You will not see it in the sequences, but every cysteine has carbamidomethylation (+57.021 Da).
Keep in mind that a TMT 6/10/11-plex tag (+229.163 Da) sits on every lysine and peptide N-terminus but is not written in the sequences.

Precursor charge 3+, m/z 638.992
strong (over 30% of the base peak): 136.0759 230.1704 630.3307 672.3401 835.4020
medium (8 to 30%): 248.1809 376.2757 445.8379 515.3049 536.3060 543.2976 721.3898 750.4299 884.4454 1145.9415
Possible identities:
1. SPEEYPVYGQCK, 99%
Chemical formula: C80[13C]8H133N17[15N]2O26S
Intensity explained: 76%
Backbone bonds with an ion: 7 of 11
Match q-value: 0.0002
Annotated peaks: 136.0759 -> Y immonium, 230.1704 -> tag ion, 376.2757 -> y1, 515.3049 -> a3, 536.3060 -> y2, 543.2976 -> b3, 672.3401 -> b4, 721.3898 -> y4, 835.4020 -> b5, 884.4454 -> y5

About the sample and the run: The analysed material came from Danio rerio. Recorded for this sample: material: liver; time: 21 days exposure. The peptides come from proteins digested with trypsin. The mass spectrometer was Q Exactive.